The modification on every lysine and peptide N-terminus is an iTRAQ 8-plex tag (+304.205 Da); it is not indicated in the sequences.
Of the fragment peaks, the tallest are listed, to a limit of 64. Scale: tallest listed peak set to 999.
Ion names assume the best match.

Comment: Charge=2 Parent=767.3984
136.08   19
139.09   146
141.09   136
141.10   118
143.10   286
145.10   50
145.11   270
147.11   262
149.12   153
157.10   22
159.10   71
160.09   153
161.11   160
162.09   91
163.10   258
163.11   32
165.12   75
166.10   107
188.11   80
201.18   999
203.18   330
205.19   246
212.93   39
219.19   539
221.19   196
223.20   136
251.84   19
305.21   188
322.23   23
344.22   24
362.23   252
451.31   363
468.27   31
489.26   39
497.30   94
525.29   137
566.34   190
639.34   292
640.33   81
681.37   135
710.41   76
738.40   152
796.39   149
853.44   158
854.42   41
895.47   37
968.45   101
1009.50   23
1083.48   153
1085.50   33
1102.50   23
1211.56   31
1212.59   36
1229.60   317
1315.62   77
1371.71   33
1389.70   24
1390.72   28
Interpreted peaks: 451.31 [y1 +K], 566.34 [y2 +D], 681.37 [y3 +D], 796.39 [y4 +N[+0.9840]], 1009.50 [y6 +NV], 362.23 [b1 +G], 525.29 [b2 +Y], 639.34 [b3 +N], 738.40 [b4 +V], 968.45 [b6 +N[+0.9840]D], 1083.48 [b7 +D], 497.30 [a2], 710.41 [a4], 136.08 [imm Y], 305.21 [whole tag]
Plausible peptides:
1) GYNVN[+0.9840]DDK, confident, 99%
Mods: deamidation on N5
Calculated mass: 1532.7932 Da
Mass error: -7.1 ppm
Backbone bonds with an ion: 7 of 7
Protein: Brain abundant membrane attached signal protein 1 (A0A3Q1H150)
Precursor neutral mass: 1532.782 Da
Residues whose order the peaks leave open: none

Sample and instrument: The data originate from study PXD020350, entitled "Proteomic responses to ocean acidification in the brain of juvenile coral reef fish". In terms of species, the sample is from Acanthochromis polyacanthus. The sample: material: whole brain; time: juvenile, 5 weeks old; extract: protein, tryptic peptides, SCX fractionated; mixed channels: control and elevated CO2 (short-term, long-term, inter-generational) for sensitive and tolerant parental phenotypes. The protease used was trypsin. Source instrument: Q Exactive HF.